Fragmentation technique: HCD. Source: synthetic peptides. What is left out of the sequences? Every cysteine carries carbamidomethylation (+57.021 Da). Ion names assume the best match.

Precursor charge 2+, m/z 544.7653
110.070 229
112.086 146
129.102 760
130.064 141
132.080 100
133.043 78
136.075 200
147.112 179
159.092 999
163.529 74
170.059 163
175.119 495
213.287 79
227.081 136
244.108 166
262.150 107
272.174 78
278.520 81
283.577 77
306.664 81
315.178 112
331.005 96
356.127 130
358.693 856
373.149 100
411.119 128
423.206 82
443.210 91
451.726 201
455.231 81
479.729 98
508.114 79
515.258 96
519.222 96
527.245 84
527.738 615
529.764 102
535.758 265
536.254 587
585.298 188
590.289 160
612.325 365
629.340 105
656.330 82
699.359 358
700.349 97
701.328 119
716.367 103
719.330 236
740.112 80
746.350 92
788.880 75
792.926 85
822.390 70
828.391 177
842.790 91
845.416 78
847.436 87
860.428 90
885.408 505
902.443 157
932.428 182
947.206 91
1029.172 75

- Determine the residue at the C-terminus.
  It is arginine (R).

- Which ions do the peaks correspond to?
  * 175.119 = y1 +R
* 262.150 = y2 +S
* 629.340 = y5 +PNR
* 315.178 = y5^2+
* 358.693 = y6^2+ +S
* 845.416 = y7 +E
* 902.443 = y8 +G
* 451.726 = y8^2+
* 244.108 = b2 +WG
* 373.149 = b3 +E
* 612.325 = y5-NH3
* 306.664 = y5-NH3^2+
* 699.359 = y6-NH3
* 828.391 = y7-NH3
* 885.408 = y8-NH3
* 443.210 = y8-NH3^2+
* 535.758 = precursor-H2O^2+
* 536.254 = precursor-NH3^2+
* 112.086 = imm R-NH3
* 159.092 = imm W

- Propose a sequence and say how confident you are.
  WGESPNRSR - confident

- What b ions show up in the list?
  b2 and b3.

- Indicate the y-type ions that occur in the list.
  y1, y2, y5, y6, y7 and y8.

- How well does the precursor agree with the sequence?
  Calculated m/z 544.7652 implies an error of +0.1 ppm.